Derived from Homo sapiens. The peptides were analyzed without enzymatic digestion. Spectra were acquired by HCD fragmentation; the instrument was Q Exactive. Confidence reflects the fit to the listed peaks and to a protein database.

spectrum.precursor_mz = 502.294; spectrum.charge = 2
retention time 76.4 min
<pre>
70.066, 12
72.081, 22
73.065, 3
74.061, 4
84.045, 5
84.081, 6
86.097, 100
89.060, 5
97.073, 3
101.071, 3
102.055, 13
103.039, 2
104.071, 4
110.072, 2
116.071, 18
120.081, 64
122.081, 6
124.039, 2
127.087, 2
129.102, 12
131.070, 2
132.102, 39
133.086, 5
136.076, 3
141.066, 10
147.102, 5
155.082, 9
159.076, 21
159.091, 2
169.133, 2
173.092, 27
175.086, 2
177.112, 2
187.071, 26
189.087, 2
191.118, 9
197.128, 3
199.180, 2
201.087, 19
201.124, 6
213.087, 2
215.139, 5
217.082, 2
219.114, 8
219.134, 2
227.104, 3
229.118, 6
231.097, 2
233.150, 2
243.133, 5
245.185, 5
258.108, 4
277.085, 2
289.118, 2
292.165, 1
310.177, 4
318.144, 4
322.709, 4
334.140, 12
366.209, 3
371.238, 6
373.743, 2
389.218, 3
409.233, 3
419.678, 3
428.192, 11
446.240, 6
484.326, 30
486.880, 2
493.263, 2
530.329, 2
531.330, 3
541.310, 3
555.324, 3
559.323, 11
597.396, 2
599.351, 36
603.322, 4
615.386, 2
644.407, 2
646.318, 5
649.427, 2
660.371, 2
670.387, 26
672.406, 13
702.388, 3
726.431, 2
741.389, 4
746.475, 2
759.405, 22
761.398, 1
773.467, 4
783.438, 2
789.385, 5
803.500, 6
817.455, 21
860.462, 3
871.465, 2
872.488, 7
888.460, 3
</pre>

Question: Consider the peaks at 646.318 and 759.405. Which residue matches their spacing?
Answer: gap=113.087; residue=leucine or isoleucine (L/I); residue mass=113.084

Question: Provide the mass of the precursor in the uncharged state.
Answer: With 1.00728 as the proton mass, (m/z − 1.00728) × 2 = 1002.573 Da.

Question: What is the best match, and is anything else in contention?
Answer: AEGPYKIIL 99%

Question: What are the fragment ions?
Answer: 70.066 = imm(P); 84.045 = imm(E-H2O); 84.081 = imm(K-NH3); 86.097 = imm(L/I); 102.055 = imm(E); 132.102 = y(1)+; 136.076 = imm(Y); 173.092 = a(2)+; 201.087 = b(2)+; 245.185 = y(2)+; 258.108 = b(3)+; 318.144 = int(GPY); 373.743 = y(6)++; 389.218 = int(PYK); 446.240 = int(GPYK); 615.386 = int(PYKII); 646.318 = b(6)+; 649.427 = y(5)+; 741.389 = b(7)-H2O+; 746.475 = y(6)+; 759.405 = b(7)+; 803.500 = y(7)+; 872.488 = b(8)+

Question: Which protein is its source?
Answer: Neutral alpha-glucosidase AB (GANAB, Q14697), residues 143 to 151.